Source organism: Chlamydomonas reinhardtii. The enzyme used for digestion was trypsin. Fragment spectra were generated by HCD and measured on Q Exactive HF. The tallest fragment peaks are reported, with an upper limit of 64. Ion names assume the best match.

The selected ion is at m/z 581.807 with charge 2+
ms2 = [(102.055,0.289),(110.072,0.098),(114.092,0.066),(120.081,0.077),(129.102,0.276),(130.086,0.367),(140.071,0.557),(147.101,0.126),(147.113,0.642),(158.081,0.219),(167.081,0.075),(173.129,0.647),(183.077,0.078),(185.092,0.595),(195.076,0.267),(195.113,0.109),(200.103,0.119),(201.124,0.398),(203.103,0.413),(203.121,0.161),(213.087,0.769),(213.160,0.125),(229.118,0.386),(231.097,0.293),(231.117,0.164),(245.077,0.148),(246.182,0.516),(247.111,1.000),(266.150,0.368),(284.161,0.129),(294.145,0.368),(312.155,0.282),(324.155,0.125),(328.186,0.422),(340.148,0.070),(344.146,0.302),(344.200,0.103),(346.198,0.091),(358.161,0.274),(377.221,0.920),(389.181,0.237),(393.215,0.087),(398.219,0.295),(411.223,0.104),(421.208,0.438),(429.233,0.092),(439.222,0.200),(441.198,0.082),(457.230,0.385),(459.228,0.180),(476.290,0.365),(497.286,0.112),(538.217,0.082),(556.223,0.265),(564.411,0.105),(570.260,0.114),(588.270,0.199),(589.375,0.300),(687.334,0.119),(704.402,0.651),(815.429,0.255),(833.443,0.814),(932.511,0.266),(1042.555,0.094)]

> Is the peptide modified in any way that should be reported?
No, none.

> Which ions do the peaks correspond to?
| m/z | ion |
|---|---|
| 147.113 | y1 +K |
| 246.182 | y2 +V |
| 377.221 | y3 +M |
| 476.290 | y4 +V |
| 589.375 | y5 +L |
| 704.402 | y6 +D |
| 833.443 | y7 +E |
| 932.511 | y8 +V |
| 231.097 | b2 +ET |
| 129.102 | y1-18 |
| 130.086 | y1-17 |
| 815.429 | y7-18 |
| 213.087 | b2-18 |
| 312.155 | b3-18 |
| 441.198 | b4-18 |
| 556.223 | b5-18 |
| 102.055 | a1 |
| 203.103 | a2 |
| 173.129 | internal TV-28 |
| 201.124 | internal TV |
| 203.121 | internal VM-28 |
| 213.160 | internal LV |
| 229.118 | internal VE |
| 231.117 | internal VM |
| 245.077 | internal ED |
| 328.186 | internal DLV |
| 340.148 | internal EDL-18 |
| 344.146 | internal VED |
| 344.200 | internal LVM |
| 358.161 | internal EDL |
| 457.230 | internal VEDL |
| 459.228 | internal DLVM |

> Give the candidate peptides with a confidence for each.
ETVEDLVMVK, probability 0.99

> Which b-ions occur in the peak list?
b2.